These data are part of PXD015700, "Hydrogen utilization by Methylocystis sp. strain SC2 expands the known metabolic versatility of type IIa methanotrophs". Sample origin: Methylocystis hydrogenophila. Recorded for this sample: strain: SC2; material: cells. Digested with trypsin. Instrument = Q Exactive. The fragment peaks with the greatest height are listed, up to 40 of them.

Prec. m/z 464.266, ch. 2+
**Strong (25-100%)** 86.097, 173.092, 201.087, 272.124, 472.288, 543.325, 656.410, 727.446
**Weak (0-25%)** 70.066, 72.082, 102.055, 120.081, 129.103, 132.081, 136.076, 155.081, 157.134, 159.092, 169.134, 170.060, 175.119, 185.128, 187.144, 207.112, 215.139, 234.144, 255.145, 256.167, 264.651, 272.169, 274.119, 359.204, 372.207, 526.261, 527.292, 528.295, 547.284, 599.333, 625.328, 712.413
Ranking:
#1 AEALALSPR (prob. 99%)
PTMs: none | Bond coverage: 7 of 8 | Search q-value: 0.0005 | Precursor neutral mass: 926.517 Da | Order not shown by the fragments: A1-E2
Assigned peaks: 201.087: b_2; 543.325: y_5; 173.092: a_2; 272.124: b_3; 727.446: y_7; 86.097: imm(L/I); 656.410: y_6; 472.288: y_4; 359.204: y_3; 157.134: AL-CO internal; 185.128: AL internal; 70.066: imm(P); 102.055: imm(E); 175.119: y_1; 255.145: y_2-NH3; 272.169: y_2; 256.167: ALA internal